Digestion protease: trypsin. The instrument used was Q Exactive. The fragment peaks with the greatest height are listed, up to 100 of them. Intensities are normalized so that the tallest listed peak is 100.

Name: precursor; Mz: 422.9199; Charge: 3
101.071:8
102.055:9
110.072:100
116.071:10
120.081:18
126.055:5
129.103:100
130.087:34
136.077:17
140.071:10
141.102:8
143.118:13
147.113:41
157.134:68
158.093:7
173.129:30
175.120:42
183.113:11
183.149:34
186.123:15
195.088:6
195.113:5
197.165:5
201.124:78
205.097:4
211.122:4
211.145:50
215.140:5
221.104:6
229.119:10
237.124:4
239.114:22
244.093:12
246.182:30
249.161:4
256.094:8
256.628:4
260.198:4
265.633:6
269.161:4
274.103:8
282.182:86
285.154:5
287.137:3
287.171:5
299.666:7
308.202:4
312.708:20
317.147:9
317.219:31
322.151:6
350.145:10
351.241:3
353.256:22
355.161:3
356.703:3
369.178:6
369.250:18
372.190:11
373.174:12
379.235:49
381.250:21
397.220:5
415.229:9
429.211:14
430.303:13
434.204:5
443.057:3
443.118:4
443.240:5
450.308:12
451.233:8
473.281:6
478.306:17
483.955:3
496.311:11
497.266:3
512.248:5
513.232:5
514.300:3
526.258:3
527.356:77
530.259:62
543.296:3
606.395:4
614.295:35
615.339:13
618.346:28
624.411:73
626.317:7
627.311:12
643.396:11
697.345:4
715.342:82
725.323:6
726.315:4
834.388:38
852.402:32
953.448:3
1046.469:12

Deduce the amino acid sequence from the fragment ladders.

From precursor m/z 422.9199 and charge 3+, the neutral mass comes to 1265.738 Da.

In the y series, reading runs from the C-terminus and begins at water plus a proton (19.018):
y1 147.113: +128.095 = K
y2 246.182: +99.069 = V
y3 317.219: +71.037 = A
y4 430.303: +113.084 = L/I
y5 527.356: +97.053 = P
y6 624.411: +97.055 = P
Remaining mass between the last y ion and MH+: 642.33 = residues left unassigned

b series read N-terminus first; origin at a proton (1.007):
b 287.171: +286.164 = residues left unassigned
b 415.229: +128.058 = Q
b 530.259: +115.030 = D

From b 530.259, y 624.411 and the neutral mass: 113.08 = L/I

The steps fix [286.164 Da]QDLPPLAVK, where a mass stands for residues that they leave open. L stands for leucine or isoleucine, which have the same mass.

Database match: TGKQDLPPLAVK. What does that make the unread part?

286.164 = TGK (calculated 286.164)
The whole peptide comes to 1265.734 Da, against 1265.738 measured.

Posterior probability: 0.99
Ion assignments: 147.11 -> y1, 246.18 -> y2, 317.22 -> y3, 430.30 -> y4, 527.36 -> y5, 624.41 -> y6, 312.71 -> y6++, 369.25 -> y7++, 287.17 -> b3, 415.23 -> b4, 530.26 -> b5, 265.63 -> b5++, 129.10 -> y1-H2O, 130.09 -> y1-NH3, 269.16 -> b3-H2O, 397.22 -> b4-H2O, 512.25 -> b5-H2O, 513.23 -> b5-NH3, 256.63 -> b5-H2O++, 626.32 -> b6-NH3, 282.18 -> int PLA, 372.19 -> int KQD, 379.24 -> int PPLA, 381.25 -> int PLAV, 429.21 -> int GKQD, 478.31 -> int PPLAV, 101.07 -> immonium Q